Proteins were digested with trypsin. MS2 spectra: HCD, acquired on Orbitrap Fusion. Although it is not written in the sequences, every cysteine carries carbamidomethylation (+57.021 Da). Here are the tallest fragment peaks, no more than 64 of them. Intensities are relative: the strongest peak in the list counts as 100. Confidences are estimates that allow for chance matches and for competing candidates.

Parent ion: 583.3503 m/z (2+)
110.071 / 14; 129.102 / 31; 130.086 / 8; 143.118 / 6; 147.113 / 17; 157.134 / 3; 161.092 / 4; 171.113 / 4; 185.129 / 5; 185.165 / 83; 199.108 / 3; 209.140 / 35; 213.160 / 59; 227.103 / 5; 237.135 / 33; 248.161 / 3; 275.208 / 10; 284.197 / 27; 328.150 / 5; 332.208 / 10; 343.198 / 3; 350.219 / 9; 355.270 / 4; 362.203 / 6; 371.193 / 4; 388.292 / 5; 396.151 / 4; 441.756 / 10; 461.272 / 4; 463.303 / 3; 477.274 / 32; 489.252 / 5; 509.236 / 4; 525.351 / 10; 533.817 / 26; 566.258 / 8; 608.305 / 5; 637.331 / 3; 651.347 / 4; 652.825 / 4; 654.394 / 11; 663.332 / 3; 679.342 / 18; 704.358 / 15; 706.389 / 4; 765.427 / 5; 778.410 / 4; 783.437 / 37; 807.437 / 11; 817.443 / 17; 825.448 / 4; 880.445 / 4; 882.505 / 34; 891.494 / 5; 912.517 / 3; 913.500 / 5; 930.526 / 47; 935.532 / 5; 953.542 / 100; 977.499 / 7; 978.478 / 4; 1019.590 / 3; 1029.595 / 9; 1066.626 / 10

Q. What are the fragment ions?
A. [(147.113, "y1 +K"), (275.208, "y2 +K"), (388.292, "y3 +L"), (525.351, "y4 +H"), (654.394, "y5 +E"), (783.437, "y6 +E"), (882.505, "y7 +V"), (441.756, "y7^2+"), (953.542, "y8 +A"), (477.274, "y8^2+"), (1066.626, "y9 +L"), (533.817, "y9^2+"), (213.160, "b2 +VL"), (284.197, "b3 +A"), (778.410, "b7"), (891.494, "b8 +L"), (1019.590, "b9 +K"), (129.102, "y1-H2O"), (130.086, "y1-NH3"), (765.427, "y6-H2O"), (935.532, "y8-H2O"), (185.165, "a2"), (143.118, "internal AV-CO"), (157.134, "internal LA-CO"), (171.113, "internal AV"), (185.129, "internal LA"), (396.151, "internal EEH"), (509.236, "internal EEHL"), (110.071, "H immonium")]

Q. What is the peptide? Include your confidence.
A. VLAVEEHLKK, 99%
Another precursor seems to contribute: HVIIGGEVNTK (2+, m/z 583.83): b2 237.135, y2 248.161, b3 350.219, y3 362.203, y4 461.272, b4 463.303, y7 704.358, b7 706.389, y8 817.443, y9 930.526, y10 1029.595